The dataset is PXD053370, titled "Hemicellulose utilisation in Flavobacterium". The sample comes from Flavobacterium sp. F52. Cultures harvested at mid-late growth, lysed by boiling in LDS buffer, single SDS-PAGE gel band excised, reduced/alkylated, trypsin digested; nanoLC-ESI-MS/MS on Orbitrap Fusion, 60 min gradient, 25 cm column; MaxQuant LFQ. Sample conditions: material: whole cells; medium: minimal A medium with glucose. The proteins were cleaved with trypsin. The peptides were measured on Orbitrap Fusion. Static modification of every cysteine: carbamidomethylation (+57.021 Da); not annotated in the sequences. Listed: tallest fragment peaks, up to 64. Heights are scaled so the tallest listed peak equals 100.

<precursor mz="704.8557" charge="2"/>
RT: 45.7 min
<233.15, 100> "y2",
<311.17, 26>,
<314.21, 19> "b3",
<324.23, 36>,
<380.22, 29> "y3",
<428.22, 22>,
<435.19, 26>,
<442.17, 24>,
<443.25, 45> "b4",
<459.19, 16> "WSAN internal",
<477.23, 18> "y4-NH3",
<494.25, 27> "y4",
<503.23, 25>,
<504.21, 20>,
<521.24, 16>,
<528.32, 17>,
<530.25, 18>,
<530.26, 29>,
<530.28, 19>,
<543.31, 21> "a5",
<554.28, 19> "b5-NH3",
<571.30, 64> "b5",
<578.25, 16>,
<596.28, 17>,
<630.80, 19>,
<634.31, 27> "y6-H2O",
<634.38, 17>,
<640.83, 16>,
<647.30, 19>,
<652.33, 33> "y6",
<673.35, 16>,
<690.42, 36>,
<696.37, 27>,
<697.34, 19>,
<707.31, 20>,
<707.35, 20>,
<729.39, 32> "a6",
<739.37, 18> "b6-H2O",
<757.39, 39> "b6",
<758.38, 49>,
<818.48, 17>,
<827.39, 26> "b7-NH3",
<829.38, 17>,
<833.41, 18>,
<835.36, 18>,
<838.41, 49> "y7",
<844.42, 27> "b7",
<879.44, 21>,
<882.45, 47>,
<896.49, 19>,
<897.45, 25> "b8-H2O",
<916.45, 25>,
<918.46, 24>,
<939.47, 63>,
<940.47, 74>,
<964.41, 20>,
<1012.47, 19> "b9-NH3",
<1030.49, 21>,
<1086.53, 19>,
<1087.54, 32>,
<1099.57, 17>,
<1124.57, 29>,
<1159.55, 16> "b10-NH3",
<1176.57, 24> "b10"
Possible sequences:
1. SLLEQWSANFTL: secure